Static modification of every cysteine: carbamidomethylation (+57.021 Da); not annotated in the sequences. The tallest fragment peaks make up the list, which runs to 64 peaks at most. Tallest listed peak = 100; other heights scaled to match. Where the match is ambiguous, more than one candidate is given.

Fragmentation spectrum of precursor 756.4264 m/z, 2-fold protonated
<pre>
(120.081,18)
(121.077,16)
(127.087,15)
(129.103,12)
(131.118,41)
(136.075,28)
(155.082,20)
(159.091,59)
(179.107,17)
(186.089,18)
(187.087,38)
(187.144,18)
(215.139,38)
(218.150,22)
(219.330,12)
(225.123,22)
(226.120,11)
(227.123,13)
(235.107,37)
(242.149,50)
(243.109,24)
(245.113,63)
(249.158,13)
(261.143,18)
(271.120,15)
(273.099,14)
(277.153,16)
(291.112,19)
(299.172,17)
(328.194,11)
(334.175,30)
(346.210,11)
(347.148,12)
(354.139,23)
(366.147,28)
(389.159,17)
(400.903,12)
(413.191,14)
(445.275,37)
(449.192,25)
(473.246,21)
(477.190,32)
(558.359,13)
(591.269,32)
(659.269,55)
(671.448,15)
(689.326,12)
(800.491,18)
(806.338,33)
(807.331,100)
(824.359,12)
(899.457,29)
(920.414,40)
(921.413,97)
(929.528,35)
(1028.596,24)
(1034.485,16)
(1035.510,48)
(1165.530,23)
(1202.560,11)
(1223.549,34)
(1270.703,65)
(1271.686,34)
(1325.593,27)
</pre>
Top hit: IQGGQVEELIVQAK
Chance of being right: 99%
PTMs: none
Molecular formula: C66H114N18O22
Calculated mass: 1510.8355 Da
Mass error: +1.8 ppm
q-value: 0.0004
From protein: NADH dehydrogenase [ubiquinone] 1 alpha subcomplex subunit 5 (PHYPA_007572, A0A2K1KJE1)
Organism: Physcomitrium patens
Stretches of unproven order: I1-Q2, G4-Q5, A13-K14
Peaks accounted for: y1-H2O at 129.103; y2 at 218.150; b2-NH3 at 225.123; b2 at 242.149; b3 at 299.172; y3 at 346.210; y4 at 445.275; y5 at 558.359; y6 at 671.448; y7 at 800.491; y8 at 929.528; y9 at 1028.596; y12 at 1270.703

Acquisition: Species of origin: Physcomitrium patens. Sample conditions: material: protonema; treatment: low light; mixed genotypes: wild type background (plastid roGFP2 sensor line) and gr1 knockout. Cleaved with trypsin. Instrument = Q Exactive; fragmentation = HCD.